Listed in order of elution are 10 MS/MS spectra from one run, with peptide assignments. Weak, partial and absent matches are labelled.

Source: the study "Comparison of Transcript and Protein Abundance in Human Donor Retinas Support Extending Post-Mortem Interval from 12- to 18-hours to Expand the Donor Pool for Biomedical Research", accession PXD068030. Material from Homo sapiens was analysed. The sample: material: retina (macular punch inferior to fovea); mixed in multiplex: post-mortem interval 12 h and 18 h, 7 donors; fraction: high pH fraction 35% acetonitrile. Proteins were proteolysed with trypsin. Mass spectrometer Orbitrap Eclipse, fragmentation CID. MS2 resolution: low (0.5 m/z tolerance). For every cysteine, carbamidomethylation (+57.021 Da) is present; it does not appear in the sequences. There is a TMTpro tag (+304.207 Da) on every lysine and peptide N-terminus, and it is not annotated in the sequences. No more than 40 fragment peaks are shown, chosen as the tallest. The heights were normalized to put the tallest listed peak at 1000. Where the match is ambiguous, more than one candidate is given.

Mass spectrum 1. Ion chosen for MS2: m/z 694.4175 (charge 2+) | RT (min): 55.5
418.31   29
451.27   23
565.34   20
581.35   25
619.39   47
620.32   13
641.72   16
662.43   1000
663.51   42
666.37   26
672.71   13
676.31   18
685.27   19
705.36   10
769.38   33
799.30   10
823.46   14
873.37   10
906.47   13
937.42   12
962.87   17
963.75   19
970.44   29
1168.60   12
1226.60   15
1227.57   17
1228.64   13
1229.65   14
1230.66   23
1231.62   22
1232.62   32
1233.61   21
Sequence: LFGM[Oxidation]PAK [highly likely, 90%]
Fragment assignments:
y3+ 619.39
b4+ 769.38
b1+ 418.31
y6+ 970.44
y1+ 451.27
y3+ isotope 620.32

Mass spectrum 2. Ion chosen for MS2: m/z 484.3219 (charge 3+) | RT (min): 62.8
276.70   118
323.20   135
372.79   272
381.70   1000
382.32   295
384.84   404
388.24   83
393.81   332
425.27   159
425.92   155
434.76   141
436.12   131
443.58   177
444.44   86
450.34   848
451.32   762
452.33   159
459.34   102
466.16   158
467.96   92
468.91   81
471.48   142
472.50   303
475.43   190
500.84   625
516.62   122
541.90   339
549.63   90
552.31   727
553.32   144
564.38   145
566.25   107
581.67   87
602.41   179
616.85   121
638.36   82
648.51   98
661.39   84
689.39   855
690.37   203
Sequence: IALSPITK [highly likely, 95%]
Fragment assignments:
y4++ 381.70
b4+ 689.39
b6++ 450.34
y2+ 552.31
b7++ 500.84
b5-H2O++ 384.84
b5++ 393.81
b4+ isotope 690.37
b3+ 602.41
y5++ 425.27
y2+ isotope 553.32

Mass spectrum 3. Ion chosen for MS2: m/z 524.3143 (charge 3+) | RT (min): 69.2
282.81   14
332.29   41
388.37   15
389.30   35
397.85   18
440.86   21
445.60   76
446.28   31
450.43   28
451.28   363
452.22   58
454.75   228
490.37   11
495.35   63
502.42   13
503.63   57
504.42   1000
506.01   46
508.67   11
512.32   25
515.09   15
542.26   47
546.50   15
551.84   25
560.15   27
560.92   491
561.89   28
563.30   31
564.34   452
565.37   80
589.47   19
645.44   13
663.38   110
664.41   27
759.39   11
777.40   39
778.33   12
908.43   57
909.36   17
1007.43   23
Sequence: AWNTMVLK [almost certain, 99%]
Fragment assignments:
b6++ 504.42
b7++ 560.92
y2+ 564.34
y1+ 451.28
b5++ 454.75
y3+ 663.38
y2+ isotope 565.37
b6-H2O++ 495.35
y1+ isotope 452.22
b5+ 908.43
y3++ 332.29
b4+ 777.40
y3+ isotope 664.41
b7-H2O++ 551.84
b6+ 1007.43
b5+ isotope 909.36
b4+ isotope 778.33

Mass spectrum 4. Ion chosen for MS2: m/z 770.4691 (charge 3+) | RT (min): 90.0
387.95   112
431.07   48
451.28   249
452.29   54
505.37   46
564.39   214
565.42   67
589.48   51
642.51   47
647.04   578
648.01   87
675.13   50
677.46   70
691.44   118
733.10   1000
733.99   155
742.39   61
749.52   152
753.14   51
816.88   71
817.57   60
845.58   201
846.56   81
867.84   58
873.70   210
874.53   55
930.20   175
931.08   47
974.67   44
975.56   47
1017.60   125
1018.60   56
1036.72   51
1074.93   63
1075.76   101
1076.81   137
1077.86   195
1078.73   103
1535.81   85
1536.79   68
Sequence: IRPIFVFDGDAPLLK [almost certain, 99%]
Fragment assignments:
b10++ 733.10
b8++ 647.04
y1+ 451.28
y2+ 564.39
b13++ 873.70
y5+ 845.58
b14++ 930.20
y7+ 1017.60
y4++ 387.95
b11+ 1535.81
y5+ isotope 846.56
b12++ 816.88
y3+ 677.46
b11+ isotope 1536.79
y2+ isotope 565.42
y7+ isotope 1018.60
y1+ isotope 452.29
b7++ 589.48

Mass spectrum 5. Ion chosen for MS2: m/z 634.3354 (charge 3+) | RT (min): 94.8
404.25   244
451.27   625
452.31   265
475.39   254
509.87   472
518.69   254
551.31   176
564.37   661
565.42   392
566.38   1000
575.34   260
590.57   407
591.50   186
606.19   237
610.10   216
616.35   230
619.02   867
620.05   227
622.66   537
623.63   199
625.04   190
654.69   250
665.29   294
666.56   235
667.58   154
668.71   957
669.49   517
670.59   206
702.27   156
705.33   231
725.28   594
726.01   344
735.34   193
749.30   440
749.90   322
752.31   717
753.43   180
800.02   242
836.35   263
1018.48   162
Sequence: DWVMLSLSNFTQR [almost certain, 99%]
Fragment assignments:
b7-H2O++ 566.38
b8++ 619.02
y6+ 752.31
b6-H2O++ 509.87
b10++ 749.30
y5+ 665.29
b4+ 836.35
b7++ 575.34
b6++ 518.69
b5++ 475.39
y3+ 404.25
b11++ 800.02
b2+ 606.19
b3+ 705.33
y6-NH3+ 735.34
y6+ isotope 753.43
y4+ 551.31
b6-H2O+ 1018.48

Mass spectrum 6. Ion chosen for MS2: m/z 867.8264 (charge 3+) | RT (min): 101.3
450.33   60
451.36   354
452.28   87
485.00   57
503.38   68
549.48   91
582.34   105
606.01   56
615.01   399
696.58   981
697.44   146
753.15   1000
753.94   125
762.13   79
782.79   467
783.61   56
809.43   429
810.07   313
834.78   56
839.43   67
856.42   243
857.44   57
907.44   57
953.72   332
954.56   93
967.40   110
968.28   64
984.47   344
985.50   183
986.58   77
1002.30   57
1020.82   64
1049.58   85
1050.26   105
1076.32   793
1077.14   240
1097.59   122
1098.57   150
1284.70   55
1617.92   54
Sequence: VVPVSLSELYLLQCNMK [almost certain, 99%]
Fragment assignments:
b11++ 753.15
b10++ 696.58
b16++ 1076.32
b12++ 809.43
b9++ 615.01
y1+ 451.36
y5+ 984.47
b14++ 953.72
y4+ 856.42
y5+ isotope 985.50
y6+ 1097.59
y5-NH3+ 967.40
y2+ 582.34
y15++ 1050.26
y6++ or b8-H2O++ 549.48
y1+ isotope 452.28
b2+ 503.38
y4-NH3+ 839.43
y5-NH3+ isotope 968.28
b6++ 450.33
y4+ isotope 857.44
b12+ 1617.92

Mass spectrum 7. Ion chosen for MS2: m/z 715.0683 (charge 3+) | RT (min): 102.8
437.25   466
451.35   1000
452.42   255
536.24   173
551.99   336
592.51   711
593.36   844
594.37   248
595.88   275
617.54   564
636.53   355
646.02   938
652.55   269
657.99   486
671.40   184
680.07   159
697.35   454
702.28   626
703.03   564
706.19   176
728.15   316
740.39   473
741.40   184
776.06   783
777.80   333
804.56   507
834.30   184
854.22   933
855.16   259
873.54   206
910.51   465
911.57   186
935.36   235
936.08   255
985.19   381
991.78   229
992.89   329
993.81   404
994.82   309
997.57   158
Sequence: VVQCISELGIFGVYVR [highly likely, 90%]
Fragment assignments:
b9++ 646.02
b13++ 854.22
y5+ 593.36
b11++ 776.06
b10++ 702.28
b8++ 617.54
b12++ 804.56
y6+ 740.39
y3+ 437.25
y8+ 910.51
b15++ 985.19
y5+ isotope 594.37
b14++ 935.36
b6+ 991.78
y8+ isotope 911.57
y6+ isotope 741.40
y4+ 536.24

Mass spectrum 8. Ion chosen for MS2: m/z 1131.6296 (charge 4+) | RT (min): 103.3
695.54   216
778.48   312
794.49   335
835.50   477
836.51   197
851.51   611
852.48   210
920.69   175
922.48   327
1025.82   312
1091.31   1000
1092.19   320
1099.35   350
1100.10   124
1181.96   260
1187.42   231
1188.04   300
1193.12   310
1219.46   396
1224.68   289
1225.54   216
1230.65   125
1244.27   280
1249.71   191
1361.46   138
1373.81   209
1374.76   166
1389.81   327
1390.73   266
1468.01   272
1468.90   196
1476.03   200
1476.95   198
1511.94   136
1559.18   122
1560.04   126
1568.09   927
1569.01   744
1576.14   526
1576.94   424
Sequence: NSFGVIPSTPLAIHTPLMPNQSIDVSLPLNTLGPVM[Oxidation]K [about even, 55%] or NSFGVIPSTPLAIHTPLM[Oxidation]PNQSIDVSLPLNTLGPVMK [less likely, 5%]
Fragment assignments (best match):
b18++ 1091.31
b27++ 1568.09
y5+ 851.51
y4+ 794.49
b6+ 922.48
y10+ 1389.81
b17++ 1025.82
b25++ 1468.01
y10+ isotope 1390.73
y10++ 695.54
y5+ isotope 852.48
b15++ 920.69

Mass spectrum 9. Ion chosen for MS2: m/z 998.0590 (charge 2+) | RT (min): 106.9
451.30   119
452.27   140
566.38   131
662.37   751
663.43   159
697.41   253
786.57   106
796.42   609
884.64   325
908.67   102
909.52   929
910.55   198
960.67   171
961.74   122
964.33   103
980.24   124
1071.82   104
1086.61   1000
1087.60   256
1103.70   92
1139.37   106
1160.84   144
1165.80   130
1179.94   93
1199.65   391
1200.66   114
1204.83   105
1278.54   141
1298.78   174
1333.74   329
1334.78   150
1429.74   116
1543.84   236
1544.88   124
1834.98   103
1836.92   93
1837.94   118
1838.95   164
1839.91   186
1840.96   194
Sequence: FNMVIPLVDGMIVSR [highly likely, 90%]
Fragment assignments:
y10+ 1086.61
b5+ 909.52
y6+ 662.37
b4+ 796.42
y11+ 1199.65
b9+ 1333.74
y10+ isotope 1087.60
b3+ 697.41
y14+ 1543.84
b5+ isotope 910.55
y12+ 1298.78
y6+ isotope 663.43
b9+ isotope 1334.78
b1+ 452.27
b2+ 566.38
y14+ isotope 1544.88
y13+ 1429.74
y11+ isotope 1200.66

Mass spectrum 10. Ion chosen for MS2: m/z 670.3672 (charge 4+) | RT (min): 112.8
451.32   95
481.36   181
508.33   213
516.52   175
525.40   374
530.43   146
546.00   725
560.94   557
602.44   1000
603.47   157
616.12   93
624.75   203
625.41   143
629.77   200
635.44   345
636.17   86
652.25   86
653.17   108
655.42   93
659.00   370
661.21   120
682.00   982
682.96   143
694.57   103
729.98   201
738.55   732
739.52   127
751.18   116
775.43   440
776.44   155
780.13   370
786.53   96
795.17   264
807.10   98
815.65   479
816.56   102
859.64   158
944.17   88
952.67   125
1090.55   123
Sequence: EDLIWELLNQAQEHFGK [almost certain, 99%]
Fragment assignments:
y9++ 682.00
y10++ 738.55
b6++ 546.00
y7++ 560.94
b11++ 815.65
b4+ 775.43
y6++ 525.40
b8++ 659.00
b10++ 780.13
y13+++ 635.44
y11++ 795.17
y2+ 508.33
y8++ 624.75
y12++ 859.64
b4+ isotope 776.44
y11+++ 530.43
y13++ 952.67
b6+ 1090.55
y1+ 451.32
y3+ 655.42